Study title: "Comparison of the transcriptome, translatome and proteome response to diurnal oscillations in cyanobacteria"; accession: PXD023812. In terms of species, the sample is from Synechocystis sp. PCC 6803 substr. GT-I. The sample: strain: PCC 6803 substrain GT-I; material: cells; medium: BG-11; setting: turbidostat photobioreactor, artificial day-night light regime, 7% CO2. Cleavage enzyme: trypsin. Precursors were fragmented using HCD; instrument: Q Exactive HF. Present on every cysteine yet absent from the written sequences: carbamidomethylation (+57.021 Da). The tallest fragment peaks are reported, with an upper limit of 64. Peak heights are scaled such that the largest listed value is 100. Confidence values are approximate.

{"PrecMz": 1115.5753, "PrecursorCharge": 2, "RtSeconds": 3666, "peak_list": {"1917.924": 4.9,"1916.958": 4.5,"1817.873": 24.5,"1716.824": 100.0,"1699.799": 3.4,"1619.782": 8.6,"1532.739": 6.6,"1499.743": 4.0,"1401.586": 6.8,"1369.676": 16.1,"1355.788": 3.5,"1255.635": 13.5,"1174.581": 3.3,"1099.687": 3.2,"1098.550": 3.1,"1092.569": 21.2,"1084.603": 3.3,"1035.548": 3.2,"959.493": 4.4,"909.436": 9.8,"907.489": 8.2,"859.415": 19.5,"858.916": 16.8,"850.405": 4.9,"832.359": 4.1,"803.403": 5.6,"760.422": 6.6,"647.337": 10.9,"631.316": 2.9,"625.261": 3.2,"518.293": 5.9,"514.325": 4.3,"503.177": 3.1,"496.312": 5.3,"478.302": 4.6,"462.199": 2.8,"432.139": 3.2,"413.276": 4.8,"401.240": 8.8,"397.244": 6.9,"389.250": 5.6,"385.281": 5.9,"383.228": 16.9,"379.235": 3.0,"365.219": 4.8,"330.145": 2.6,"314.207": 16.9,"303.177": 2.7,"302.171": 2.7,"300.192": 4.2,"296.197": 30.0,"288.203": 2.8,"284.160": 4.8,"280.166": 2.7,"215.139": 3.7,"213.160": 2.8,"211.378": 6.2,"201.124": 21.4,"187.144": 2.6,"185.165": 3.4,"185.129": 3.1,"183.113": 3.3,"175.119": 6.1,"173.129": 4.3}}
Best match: ISIVTPSYNYGQFIEETIR
Estimated confidence: 99%
Modified residues: none
Monoisotopic mass: 2229.1317 Da
Precursor error: +1.9 ppm
Intensity explained: 78%
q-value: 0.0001
From protein: Slr1065 protein (slr1065, P72901)
Residues: 45-63
Protein's organism: Synechocystis sp.
Measured neutral mass: 2229.136 Da
Order not fixed by the main ion series: I1-S2
Annotation: a2 at 173.129, y1 at 175.119, b2-H2O at 183.113, internal IV-CO at 185.165, internal TI-CO at 187.144, b2 at 201.124, internal IV at 213.160, internal TI at 215.139, y2 at 288.203, b3-H2O at 296.197, internal SIV at 300.192, b3 at 314.207, a4 at 385.281, y3 at 389.250, internal SIVT at 401.240, b4 at 413.276, internal PSYN at 462.199, b5-H2O at 496.312, b5 at 514.325, y4 at 518.293, internal PSYNY at 625.261, y5 at 647.337, y6 at 760.422, y14-NH3^2 at 850.405, y14^2 at 858.916, y14^2 M+1 at 859.415, y7 at 907.489, y15^2 at 909.436, y8 at 1035.548, y9 at 1092.569, y10 at 1255.635, y11 at 1369.676, y12 at 1532.739, y13 at 1619.782, y14-NH3 at 1699.799, y14 at 1716.824, y15 at 1817.873